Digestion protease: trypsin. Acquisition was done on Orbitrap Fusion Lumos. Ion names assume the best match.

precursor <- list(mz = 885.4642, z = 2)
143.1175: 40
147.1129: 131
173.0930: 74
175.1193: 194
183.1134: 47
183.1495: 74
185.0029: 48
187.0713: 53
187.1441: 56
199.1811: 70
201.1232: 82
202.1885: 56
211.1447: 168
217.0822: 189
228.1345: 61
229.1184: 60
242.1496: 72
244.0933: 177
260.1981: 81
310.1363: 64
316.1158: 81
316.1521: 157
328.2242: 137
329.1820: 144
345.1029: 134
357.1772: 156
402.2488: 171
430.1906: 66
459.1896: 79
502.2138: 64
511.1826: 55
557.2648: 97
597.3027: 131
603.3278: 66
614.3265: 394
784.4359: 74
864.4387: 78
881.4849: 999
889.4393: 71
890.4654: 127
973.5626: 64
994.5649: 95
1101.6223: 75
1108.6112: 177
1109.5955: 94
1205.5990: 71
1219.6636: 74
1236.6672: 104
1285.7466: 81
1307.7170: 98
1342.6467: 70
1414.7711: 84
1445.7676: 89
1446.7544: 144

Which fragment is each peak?
* 175.1193 = y1
* 402.2488 = y3
* 614.3265 = y5
* 784.4359 = y7
* 881.4849 = y8
* 994.5649 = y9
* 1108.6112 = y10
* 1236.6672 = y11
* 1307.7170 = y12
* 217.0822 = b2
* 316.1521 = b3
* 889.4393 = b8
* 597.3027 = y5-NH3
* 1219.6636 = y11-NH3
* 183.1495 = LP-CO internal
* 201.1232 = EV-CO internal
* 211.1447 = LP internal
* 228.1345 = NL internal
* 229.1184 = EV internal

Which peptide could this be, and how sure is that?
#1 SEVFAQNLPGLPDNIR - confident

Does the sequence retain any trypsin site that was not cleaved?
Zero.

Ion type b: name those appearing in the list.
b2, b3 and b8.

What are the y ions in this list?
y1, y3, y5, y7, y8, y9, y10, y11 and y12.